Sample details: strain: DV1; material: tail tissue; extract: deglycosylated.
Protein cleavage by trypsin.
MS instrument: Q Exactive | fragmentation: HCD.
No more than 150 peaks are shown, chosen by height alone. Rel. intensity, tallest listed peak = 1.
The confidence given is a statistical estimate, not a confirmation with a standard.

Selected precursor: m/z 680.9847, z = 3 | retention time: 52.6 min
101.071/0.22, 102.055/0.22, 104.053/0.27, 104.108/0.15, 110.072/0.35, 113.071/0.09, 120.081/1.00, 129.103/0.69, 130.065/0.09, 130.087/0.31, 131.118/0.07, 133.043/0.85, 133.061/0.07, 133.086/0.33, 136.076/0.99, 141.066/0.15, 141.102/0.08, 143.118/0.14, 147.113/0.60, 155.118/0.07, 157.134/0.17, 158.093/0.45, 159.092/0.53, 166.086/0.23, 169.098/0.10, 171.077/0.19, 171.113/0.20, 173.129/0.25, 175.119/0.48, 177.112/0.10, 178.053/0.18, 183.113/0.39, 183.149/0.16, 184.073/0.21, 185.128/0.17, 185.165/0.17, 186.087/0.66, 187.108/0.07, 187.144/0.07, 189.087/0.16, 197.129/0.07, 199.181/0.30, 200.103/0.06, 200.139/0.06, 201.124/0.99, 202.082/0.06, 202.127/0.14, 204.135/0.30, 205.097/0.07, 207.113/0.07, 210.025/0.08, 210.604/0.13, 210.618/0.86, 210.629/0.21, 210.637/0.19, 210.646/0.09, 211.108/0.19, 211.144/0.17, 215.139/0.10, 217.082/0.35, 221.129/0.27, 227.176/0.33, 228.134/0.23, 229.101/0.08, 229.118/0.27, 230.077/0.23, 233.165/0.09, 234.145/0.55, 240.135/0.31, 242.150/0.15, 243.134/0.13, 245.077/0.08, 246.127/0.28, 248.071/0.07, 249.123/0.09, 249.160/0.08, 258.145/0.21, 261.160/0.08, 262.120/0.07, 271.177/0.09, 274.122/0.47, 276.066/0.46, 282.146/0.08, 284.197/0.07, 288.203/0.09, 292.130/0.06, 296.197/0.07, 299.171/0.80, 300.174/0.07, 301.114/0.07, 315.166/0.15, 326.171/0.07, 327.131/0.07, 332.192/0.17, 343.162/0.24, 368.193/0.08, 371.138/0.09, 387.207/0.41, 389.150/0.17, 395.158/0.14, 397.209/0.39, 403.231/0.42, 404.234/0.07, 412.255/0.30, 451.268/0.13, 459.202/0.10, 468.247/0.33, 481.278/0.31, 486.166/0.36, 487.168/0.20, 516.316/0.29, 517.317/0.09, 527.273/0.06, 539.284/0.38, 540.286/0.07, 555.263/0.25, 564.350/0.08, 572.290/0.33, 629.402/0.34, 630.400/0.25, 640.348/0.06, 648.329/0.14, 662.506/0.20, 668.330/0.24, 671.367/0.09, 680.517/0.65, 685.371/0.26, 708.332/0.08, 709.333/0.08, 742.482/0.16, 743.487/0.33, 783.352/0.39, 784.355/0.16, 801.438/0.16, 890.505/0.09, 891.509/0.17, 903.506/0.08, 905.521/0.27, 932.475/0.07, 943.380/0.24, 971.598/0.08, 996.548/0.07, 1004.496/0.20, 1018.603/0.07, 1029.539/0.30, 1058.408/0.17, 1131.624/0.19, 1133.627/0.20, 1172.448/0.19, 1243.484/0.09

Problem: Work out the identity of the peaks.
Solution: 102.055 immonium E, 129.103 y1-H2O, 130.087 y1-NH3, 133.043 immonium C(cam), 136.076 immonium Y, 147.113 y1, 158.093 a2, 186.087 b2, 234.145 y2, 271.177 a3, 282.146 b3-NH3, 299.171 b3, 300.174 b3 13C, 301.114 int AND, 387.207 int LLC(cam), 397.209 y3, 412.255 b4, 468.247 y4, 539.284 y5, 540.286 y5 13C, 555.263 b5-NH3, 572.290 b5, 668.330 y6, 685.371 b6, 783.352 y7, 784.355 y7 13C, 943.380 y8, 1058.408 y9, 1172.448 y10, 1243.484 y11

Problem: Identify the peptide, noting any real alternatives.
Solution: NALLC(cam)ILANDC(cam)DEAAYSK
Match confidence: 0.99

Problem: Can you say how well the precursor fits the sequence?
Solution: Compared with the calculated m/z (680.9837), the error amounts to +1.5 ppm.

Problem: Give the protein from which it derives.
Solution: 40S ribosomal protein S12 (BOX15_Mlig006428g1, A0A267FMV0), residues 64 to 81 (not unique: other genes encoding it, 3).

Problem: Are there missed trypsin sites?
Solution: No missed sites.

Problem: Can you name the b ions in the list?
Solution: b2, b3, b4, b5 and b6.